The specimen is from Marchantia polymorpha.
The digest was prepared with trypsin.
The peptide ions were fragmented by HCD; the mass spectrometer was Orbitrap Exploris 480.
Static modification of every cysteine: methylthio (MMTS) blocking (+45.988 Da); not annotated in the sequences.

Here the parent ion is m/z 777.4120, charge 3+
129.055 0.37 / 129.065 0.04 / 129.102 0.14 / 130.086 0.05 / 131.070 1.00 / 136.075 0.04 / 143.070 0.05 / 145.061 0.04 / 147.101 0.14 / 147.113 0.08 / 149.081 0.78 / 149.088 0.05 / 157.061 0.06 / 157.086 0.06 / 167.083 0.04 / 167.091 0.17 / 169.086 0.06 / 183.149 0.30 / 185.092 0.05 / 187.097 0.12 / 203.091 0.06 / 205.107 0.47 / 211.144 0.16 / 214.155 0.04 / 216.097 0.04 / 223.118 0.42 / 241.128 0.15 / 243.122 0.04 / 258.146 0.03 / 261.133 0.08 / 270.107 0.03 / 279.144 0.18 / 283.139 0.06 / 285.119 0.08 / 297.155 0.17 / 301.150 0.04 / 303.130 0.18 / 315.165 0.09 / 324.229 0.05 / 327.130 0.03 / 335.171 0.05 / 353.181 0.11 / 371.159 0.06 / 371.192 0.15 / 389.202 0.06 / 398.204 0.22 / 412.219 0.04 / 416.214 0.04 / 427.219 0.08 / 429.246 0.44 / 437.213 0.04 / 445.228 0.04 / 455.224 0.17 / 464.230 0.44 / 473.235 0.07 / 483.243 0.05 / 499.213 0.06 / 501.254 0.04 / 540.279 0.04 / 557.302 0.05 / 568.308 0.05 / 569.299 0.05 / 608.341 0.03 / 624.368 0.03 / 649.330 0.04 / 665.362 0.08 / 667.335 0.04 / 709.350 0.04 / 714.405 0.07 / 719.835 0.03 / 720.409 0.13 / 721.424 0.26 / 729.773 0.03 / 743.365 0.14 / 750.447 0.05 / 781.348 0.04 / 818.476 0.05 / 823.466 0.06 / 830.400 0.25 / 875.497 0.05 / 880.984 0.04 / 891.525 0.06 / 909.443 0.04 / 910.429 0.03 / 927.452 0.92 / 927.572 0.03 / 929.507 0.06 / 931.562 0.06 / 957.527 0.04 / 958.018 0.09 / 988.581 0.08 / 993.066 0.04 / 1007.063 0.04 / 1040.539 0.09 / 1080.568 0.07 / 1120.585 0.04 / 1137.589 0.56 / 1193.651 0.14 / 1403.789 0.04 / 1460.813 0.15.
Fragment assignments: {"y9": 927.452, "y11": 1137.589, "y4": 429.246, "y9++": 464.230, "y8": 830.400, "b4-H2O": 398.204, "b3": 303.130, "b5-H2O": 455.224, "y14": 1460.813, "y7": 743.365, "b12": 1193.651, "y1-H2O": 129.102, "y19++": 958.018, "y10": 1040.539, "y3-NH3": 315.165, "y1": 147.113, "b3-H2O": 285.119, "b11": 1080.568, "b5": 473.235, "internal QPG": 283.139, "internal PSGE": 371.159, "b2-H2O": 157.061, "y16++": 823.466, "internal PSGEQ": 499.213, "y18++": 929.507, "y1-NH3": 130.086, "y5": 557.302, "y11++": 569.299, "internal PLI": 324.229, "y4-NH3": 412.219, "b4": 416.214, "internal N[Deamidated]GK": 301.150, "b14": 1403.789, "y17++": 880.984, "y9-H2O": 909.443, "y5-NH3": 540.279, "internal GPN[Deamidated]": 270.107, "internal PN[Deamidated]GKPL": 608.341, "y9-NH3": 910.429, "y2-NH3": 258.146, "internal GPN[Deamidated]G": 327.130}
Leading candidate: SSQLGPN[Deamidated]GKPLIPLPSGEQPGQK
Certainty: 0.99
Not ruled out: none close
Formula: C102H168N28O34
Calculated monoisotopic mass: 2329.2278 Da
Intensity explained: 43%
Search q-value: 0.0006
Order not shown by the fragments: S1-Q3, G8-K9, P10-L11, G17-E18, P20-Q22